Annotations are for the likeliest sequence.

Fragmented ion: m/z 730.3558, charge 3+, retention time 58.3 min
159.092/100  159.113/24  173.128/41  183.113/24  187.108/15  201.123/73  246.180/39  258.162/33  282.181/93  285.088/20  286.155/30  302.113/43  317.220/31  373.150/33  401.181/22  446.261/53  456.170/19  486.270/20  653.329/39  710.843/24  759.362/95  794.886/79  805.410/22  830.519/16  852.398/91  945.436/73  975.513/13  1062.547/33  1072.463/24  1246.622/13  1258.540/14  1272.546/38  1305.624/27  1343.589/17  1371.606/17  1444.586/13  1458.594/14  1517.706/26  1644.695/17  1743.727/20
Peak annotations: y(2)+ +VK (246.180), y(3)+ +A (317.220), y(3)++ (159.113), y(4)+ +E (446.261), y(9)+ (1062.547), y(11)+ +QD (1305.624), y(11)++ (653.329), y(12)++ +D (710.843), y(13)+ +P (1517.706), y(13)++ (759.362), y(14)++ +A (794.886), y(15)++ +D (852.398), y(16)++ +W (945.436), b(2)+ +LS (201.123), b(4)+ +VW (486.270), b(2)-H2O+ (183.113), b(3)-H2O+ (282.181), a(2)+ (173.128), internal SV (187.108), internal VW-CO (258.162), internal VW (286.155), internal WD (302.113), internal WDA (373.150), internal VWD (401.181), internal PDQD (456.170), immonium W (159.092)
Assignment: LSVWDAPDQDRPTFDEAVK
Assignment confidence: secure
Precursor error: +0.9 ppm
Matched intensity: 82%
Bonds covered: 11 of 18
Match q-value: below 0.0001
Organism: Sordaria macrospora
Precursor neutral mass: 2188.046 Da

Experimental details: Sample source (organism): Sordaria macrospora. Experimental condition: strain: R19027 (wild type); genotype: wild type; genome: PRJNA391581; material: mycelium; time: 7 days; medium: BMM liquid medium; method: trypsin digestion, pH 8. Proteolysis: trypsin.